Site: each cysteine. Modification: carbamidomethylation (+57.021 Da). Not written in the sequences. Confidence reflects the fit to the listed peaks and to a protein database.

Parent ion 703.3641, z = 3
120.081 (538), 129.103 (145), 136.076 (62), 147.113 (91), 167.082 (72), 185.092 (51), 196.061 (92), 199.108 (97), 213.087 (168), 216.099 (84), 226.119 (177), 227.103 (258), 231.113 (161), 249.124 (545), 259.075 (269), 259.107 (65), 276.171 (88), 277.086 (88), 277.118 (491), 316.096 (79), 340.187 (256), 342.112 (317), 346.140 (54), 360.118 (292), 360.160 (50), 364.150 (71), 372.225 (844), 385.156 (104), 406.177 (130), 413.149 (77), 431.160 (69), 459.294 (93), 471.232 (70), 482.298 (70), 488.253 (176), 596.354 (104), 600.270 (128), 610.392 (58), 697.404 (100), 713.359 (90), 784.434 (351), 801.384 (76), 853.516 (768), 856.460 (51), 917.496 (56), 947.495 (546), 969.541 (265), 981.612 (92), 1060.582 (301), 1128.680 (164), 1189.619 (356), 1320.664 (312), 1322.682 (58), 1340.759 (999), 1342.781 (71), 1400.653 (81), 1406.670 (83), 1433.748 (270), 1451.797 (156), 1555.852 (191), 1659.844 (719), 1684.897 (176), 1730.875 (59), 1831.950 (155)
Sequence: EFFESQPDFKPGLTIPQK
Estimated probability: 0.99
Monoisotopic mass: 2107.0626 Da
Bond coverage: 9 of 17
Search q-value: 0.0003
Protein: ADP-ribosylation factor GTPase-activating protein 1-like (LOC113503799, A0A7E5WLY1)
Location: 85-102
Species: Trichoplusia ni
Observed mass: 2107.070 Da
Identified fragments: y12 (1340.759); y3 (372.225); y8 (853.516); a2 (249.124); Imm-F (120.081); b2 (277.118); y14 (1555.852); int QP (226.119); int PDFK (488.253); y15 (1684.897); int PD (213.087); y10 (1128.680); y13-NH3 (1451.797); y16 (1831.950); y1-H2O (129.103); b3-H2O (406.177); y9 (981.612); y1 (147.113); int FK (276.171); int SQ (216.099); int FES (364.150); int PGLTI (482.298); b2-H2O (259.107); int FES-H2O (346.140); int PD-CO (185.092)

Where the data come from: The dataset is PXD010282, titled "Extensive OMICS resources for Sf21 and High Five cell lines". The study covers Spodoptera frugiperda and Trichoplusia ni. Experimental condition: strain: High Five; material: cells; extract: tryptic peptides, high pH reversed-phase prefractionated; method: MaxQuant Andromeda peak list, HCD FTMS. Proteolytic enzyme: trypsin. Processing: isotope clusters collapsed and converted to charge 1; other peaks left as measured.